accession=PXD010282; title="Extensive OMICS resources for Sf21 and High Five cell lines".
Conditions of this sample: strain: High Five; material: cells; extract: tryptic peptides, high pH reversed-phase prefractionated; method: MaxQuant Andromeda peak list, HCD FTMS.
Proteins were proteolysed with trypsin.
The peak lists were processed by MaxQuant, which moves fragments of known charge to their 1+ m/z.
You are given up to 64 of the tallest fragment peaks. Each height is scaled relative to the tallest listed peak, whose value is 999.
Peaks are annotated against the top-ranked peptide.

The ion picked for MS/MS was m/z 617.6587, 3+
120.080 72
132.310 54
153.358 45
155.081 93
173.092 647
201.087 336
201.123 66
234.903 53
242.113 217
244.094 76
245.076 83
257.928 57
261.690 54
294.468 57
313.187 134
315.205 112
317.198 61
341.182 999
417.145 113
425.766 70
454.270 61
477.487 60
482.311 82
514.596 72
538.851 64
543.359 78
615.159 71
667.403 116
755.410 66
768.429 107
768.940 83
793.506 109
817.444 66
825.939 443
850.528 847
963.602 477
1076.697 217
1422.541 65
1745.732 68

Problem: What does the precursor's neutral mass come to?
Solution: 1849.954 Da = 3 × (m/z − 1.00728).

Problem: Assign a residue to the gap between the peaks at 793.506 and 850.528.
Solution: Gap: 57.022 | Match: glycine (G) | Residue mass: 57.021

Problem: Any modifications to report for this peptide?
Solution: Negative.

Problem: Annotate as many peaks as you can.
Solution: [(317.198, "y3"), (543.359, "y5"), (793.506, "y7"), (850.528, "y8"), (425.766, "y8++"), (963.602, "y9"), (482.311, "y9++"), (1076.697, "y10"), (538.851, "y10++"), (667.403, "y12++"), (768.429, "y14++"), (825.939, "y15++"), (201.087, "b2"), (817.444, "y15-NH3++"), (173.092, "a2"), (245.076, "internal ED")]

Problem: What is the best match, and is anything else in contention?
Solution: AEDSDEQLLGHLLIAAR (high, 99%)

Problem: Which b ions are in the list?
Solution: b2.

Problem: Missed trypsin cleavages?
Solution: Zero missed sites.

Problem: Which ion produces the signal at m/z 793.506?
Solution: The peak at m/z 793.506 is assigned to y7, which represents the last 7 residues (HLLIAAR), charge 1+.

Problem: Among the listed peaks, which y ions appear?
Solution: y3, y5, y7, y8, y9, y10, y12, y14 and y15.